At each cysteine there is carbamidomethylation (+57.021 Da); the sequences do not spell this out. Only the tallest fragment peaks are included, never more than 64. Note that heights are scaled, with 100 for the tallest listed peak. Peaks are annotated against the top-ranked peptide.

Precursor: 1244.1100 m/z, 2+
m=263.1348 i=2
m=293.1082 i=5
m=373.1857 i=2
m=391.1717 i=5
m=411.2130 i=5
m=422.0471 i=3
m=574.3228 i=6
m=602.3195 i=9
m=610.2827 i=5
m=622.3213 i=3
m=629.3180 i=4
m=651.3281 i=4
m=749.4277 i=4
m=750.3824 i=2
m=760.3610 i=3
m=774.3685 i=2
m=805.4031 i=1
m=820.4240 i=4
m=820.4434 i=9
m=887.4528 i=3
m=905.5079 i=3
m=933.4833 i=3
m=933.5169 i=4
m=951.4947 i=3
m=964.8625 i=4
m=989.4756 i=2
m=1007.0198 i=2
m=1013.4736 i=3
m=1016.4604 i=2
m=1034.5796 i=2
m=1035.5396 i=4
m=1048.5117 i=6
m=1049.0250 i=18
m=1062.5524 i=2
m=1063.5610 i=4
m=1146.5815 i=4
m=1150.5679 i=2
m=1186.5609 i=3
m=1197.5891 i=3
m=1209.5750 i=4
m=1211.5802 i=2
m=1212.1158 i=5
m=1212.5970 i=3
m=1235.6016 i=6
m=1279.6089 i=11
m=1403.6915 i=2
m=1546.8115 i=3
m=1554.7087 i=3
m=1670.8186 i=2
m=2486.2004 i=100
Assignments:
1013.4736 y8
1554.7087 y13
1048.5117 y18^2
263.1348 b2
602.3195 b5
820.4240 b7
933.5169 b8
1062.5524 b9
574.3228 a5
905.5079 a8
1212.1158 parent-CH4SO^2
1235.6016 parent-NH3^2
ID: VYEPLFAIESEPVAM[+15.9949]TYDIQR
Estimated confidence: 90%
Chemical formula: C113H171N25O36S
Monoisotopic mass: 2486.2039 Da
Intensity explained: 18%
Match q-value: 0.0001
Protein match: Low-density lipoprotein receptor-related protein 2 isoform X1 (si:dkey-88l16.3, A0A9R0A8Y0)
Position in protein: 277-297
Neutral mass: 2486.205 Da
Order not fixed by the main ion series: V1-Y2, P4-L5, F6-A7, S10-V13, A14-R21

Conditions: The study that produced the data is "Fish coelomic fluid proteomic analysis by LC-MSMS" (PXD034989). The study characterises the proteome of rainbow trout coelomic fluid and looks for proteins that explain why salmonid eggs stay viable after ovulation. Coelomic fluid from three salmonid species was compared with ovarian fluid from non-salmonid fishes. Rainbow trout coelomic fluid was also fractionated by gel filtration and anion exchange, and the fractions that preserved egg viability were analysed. The digesting enzyme was trypsin. The peptides were measured on timsTOF Pro.